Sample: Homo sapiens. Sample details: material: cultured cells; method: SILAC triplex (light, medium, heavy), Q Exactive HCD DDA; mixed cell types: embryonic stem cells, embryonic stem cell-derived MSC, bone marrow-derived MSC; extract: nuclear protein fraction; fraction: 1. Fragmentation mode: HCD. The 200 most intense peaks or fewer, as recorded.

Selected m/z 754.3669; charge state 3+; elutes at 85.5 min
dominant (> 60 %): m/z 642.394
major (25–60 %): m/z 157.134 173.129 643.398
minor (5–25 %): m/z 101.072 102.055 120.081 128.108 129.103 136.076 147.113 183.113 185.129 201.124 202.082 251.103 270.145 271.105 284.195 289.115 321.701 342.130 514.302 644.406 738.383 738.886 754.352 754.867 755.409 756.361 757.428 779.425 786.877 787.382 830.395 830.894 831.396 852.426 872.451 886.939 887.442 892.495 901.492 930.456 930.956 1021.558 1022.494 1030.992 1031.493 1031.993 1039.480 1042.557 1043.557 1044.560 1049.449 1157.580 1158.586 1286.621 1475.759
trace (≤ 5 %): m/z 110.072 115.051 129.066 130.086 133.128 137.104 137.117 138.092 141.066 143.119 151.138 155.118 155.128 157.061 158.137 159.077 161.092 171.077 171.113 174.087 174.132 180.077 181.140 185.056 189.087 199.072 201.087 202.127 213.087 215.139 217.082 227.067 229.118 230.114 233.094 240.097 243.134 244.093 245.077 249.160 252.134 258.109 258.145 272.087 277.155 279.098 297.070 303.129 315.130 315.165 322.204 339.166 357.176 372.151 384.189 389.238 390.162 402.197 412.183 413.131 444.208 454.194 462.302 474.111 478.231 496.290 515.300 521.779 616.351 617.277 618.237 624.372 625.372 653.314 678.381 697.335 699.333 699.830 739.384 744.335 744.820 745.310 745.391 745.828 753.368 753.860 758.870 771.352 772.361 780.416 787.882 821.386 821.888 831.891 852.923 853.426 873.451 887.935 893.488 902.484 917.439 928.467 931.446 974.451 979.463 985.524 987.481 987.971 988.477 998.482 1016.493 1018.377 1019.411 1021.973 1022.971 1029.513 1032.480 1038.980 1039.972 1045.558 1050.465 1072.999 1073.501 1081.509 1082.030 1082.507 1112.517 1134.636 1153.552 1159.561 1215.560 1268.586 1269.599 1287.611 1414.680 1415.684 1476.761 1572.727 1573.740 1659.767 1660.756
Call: VTSNSLSGTQEDGLDDPRLEK (confidence 99%)
Modified residues: none
Formula: C92H153N27O39
Cleavages seen: 17 of 20
From protein: Alpha-2-macroglobulin receptor-associated protein (LRPAP1, P30533)
Protein positions: 133-153
Order taken from the database: G8-T9, P17-R18, L19-E20
Annotation:
mz,ion
147.113,y1+
389.238,y3+
642.394,y5+
321.701,y5++
757.428,y6+
872.451,y7+
985.524,y8+
1042.557,y9+
521.779,y9++
1157.580,y10+
1286.621,y11+
1414.680,y12+
1572.727,y14+
786.877,y14++
1659.767,y15+
830.395,y15++
886.939,y16++
930.456,y17++
987.481,y18++
1030.992,y19++
1081.509,y20++
201.124,b2+
402.197,b4+
129.103,y1-H2O+
130.086,y1-NH3+
258.145,y2-H2O+
699.333,y12-NH3++
821.386,y15-H2O++
1021.973,y19-H2O++
1022.494,y19-NH3++
1072.999,y20-NH3++
183.113,b2-H2O+
270.145,b3-H2O+
384.189,b4-H2O+
173.129,a2+
141.066,internal GT-H2O
143.119,internal GL-CO
159.077,internal GT
161.092,internal TS-CO
171.077,internal TS-H2O
171.113,internal GL
174.087,internal SN-CO
189.087,internal TS
202.082,internal SN
213.087,internal DP
215.139,internal LE-CO
217.082,internal ED-CO
227.067,internal ED-H2O
229.118,internal LD
230.114,internal TQ
240.097,internal QE-H2O
243.134,internal LE
245.077,internal ED
258.109,internal QE
271.105,internal SNS-H2O
289.115,internal SNS
303.129,internal TSN
315.165,internal NSL
390.162,internal TSNS
496.290,internal PRLE
101.072,Q immonium
102.055,E immonium
174.132,a2+ iso1
202.127,b2+ iso1
322.204,y5++ iso1
643.398,y5+ iso1
644.406,y5+ iso2
699.830,y12-NH3++ iso1
787.382,y14++ iso1
787.882,y14++ iso2
821.888,y15-H2O++ iso1
830.894,y15++ iso1
831.396,y15++ iso2
831.891,y15++ iso3
873.451,y7+ iso1
887.442,y16++ iso1
887.935,y16++ iso2
930.956,y17++ iso1
1031.493,y19++ iso1
1031.993,y19++ iso2
1043.557,y9+ iso1
1044.560,y9+ iso2
1045.558,y9+ iso3
1073.501,y20-NH3++ iso1
1158.586,y10+ iso1
1415.684,y12+ iso1
1573.740,y14+ iso1
1660.756,y15+ iso1